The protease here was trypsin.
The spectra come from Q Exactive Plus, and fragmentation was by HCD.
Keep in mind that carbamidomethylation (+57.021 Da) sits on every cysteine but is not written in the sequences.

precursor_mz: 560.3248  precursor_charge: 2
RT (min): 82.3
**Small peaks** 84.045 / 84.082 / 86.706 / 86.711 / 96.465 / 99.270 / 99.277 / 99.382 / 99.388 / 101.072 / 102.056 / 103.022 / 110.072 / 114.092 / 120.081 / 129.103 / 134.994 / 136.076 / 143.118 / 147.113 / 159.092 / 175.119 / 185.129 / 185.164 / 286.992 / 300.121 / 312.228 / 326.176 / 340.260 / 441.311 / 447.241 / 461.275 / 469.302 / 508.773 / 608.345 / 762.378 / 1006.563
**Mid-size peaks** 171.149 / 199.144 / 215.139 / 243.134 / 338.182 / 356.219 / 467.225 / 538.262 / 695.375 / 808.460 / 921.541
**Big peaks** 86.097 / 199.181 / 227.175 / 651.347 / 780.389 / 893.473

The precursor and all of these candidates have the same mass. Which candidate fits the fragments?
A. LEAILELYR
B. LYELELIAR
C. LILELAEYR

Select C (LILELAEYR).

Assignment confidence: firm, 99%
Fragment annotation: imm E-H2O at 84.045, imm L/I at 86.097, imm E at 102.056, imm Y at 136.076, y1 at 175.119, internal-LA at 185.129, a2 at 199.181, internal-LE-CO at 215.139, b2 at 227.175, internal-LE at 243.134, y5(2+) at 326.176, y2 at 338.182, b3 at 340.260, internal-ILE at 356.219, y7(2+) at 447.241, y3 at 467.225, b4 at 469.302, y4 at 538.262, y5 at 651.347, y6-H2O at 762.378, y6 at 780.389, y7 at 893.473, y8 at 1006.563